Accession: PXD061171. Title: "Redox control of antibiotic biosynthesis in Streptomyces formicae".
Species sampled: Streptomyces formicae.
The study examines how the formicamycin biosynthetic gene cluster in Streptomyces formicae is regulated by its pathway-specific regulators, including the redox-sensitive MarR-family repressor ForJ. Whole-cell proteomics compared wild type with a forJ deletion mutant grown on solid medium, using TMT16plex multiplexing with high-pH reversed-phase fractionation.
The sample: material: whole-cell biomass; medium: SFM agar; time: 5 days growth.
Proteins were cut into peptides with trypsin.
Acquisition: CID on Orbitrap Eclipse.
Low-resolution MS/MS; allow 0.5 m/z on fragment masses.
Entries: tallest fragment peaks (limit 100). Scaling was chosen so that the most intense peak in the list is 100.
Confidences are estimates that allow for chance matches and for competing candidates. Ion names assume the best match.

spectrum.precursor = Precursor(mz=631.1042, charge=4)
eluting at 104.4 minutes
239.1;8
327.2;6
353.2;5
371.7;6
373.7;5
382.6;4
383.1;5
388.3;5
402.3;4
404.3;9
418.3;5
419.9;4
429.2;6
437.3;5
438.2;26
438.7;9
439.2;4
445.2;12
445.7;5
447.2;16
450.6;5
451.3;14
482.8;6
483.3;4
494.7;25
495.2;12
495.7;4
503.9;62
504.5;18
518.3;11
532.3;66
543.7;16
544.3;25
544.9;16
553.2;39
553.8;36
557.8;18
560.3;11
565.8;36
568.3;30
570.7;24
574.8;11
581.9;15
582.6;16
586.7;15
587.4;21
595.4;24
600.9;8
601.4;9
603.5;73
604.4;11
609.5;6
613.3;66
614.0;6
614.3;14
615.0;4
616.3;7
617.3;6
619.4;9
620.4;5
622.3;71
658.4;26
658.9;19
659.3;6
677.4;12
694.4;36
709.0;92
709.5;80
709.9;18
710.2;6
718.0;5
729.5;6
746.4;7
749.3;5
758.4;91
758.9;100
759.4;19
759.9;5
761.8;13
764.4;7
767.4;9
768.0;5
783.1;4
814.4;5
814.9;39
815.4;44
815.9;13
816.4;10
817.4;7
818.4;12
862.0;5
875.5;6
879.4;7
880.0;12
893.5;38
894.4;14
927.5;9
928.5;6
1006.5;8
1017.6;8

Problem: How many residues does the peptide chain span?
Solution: It contains 21 residues.

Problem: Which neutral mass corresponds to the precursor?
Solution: By the relation M = (m/z − 1.00728) × 4, M is 2520.388 Da.

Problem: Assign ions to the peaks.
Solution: y10^2+ 544.3, y11^2+ +L 600.9, y12^2+ +D 658.4, y13^2+ +T 709.0, y14^2+ +V 758.4, y15^2+ +L 815.4, y16^2+ +E 880.0, b1 +(+304.21)-L 418.3, b4 +SDG 677.4, b5 +S 764.4, b6 +E 893.5, b7 +L 1006.5, b11^2+ 718.0, b12^2+ +V 767.4, b5-18 746.4, b6-18 875.5, b6 isotope 894.4

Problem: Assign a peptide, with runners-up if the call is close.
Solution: (+304.21)-LSDGSELVTDLVVFSAGVRPR (confident)

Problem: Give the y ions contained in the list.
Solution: y10, y11, y12, y13, y14, y15 and y16.